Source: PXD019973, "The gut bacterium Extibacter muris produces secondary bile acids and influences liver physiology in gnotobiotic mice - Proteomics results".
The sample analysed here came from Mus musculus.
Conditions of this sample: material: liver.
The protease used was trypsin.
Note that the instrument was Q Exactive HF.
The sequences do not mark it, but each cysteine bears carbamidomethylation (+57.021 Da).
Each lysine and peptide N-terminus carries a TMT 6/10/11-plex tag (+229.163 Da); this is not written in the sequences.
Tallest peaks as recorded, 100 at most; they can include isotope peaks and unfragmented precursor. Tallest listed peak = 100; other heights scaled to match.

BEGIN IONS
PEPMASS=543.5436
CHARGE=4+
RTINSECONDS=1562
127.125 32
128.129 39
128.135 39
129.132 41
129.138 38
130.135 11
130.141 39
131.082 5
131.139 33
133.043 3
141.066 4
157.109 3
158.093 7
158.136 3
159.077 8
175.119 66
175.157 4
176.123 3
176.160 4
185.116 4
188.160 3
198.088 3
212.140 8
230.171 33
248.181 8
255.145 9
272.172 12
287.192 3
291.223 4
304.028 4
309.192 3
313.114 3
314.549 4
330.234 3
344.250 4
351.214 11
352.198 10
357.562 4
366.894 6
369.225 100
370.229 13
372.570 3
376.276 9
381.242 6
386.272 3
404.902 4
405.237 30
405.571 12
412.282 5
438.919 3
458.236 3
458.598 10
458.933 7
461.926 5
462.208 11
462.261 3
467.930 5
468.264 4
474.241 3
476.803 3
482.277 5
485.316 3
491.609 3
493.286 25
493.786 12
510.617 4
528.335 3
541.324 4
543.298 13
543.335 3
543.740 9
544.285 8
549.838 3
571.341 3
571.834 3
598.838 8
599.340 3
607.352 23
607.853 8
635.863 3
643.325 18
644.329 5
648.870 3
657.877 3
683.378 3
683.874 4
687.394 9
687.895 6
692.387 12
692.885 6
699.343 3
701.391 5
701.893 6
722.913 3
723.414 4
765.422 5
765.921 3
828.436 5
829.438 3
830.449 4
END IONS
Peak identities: 127.13 is reporter, 128.13 is reporter, 128.14 is reporter, 129.13 is reporter, 129.14 is reporter, 130.14 is reporter, 130.14 is reporter, 131.08 is int(SA-CO), 131.14 is reporter, 141.07 is int(SA-H2O), 157.11 is y1-H2O+, 158.09 is y1-NH3+, 159.08 is int(SA), 175.12 is y1+, 176.12 is y1+ iso1, 185.12 is y3++, 230.17 is cleaved tag, 255.15 is y2-NH3+, 272.17 is y2+, 351.21 is y3-H2O+, 352.20 is y3-NH3+, 366.89 is b5+++, 369.23 is y3+, 370.23 is y3+ iso1, 386.27 is b1+, 405.24 is b6+++, 405.57 is b6+++ iso1, 412.28 is b3-NH3++, 438.92 is b7+++, 467.93 is b8+++, 468.26 is b8+++ iso1, 476.80 is b4-NH3++, 485.32 is b4++, 491.61 is b9+++, 510.62 is b10+++, 541.32 is b5-NH3++, 549.84 is b5++, 598.84 is b6-NH3++, 599.34 is b6-NH3++ iso1, 607.35 is b6++, 607.85 is b6++ iso1, 648.87 is b7-H2O++, 657.88 is b7++, 692.39 is b8-H2O++, 692.89 is b8-H2O++ iso1, 699.34 is y7+, 701.39 is b8++, 701.89 is b8++ iso1, 765.42 is b10++, 765.92 is b10++ iso1, 828.44 is int(PKEED), 829.44 is int(PKEED) iso1
Match: RPKEEDTSAGTGDPPR (confidence 99%)
Mods: only the fixed ones | Molecular formula: C85[13C]8H153N25[15N]2O32 | Calculated mass: 2170.1384 Da | Precursor error: +3.2 ppm | Explained intensity: 73% | Backbone bonds with an ion: 11 of 15 | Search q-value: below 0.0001 | Protein match: Ubiquitin carboxyl-terminal hydrolase 5 (Usp5, P56399) | Protein's organism: Mus musculus | Precursor neutral mass: 2170.145 Da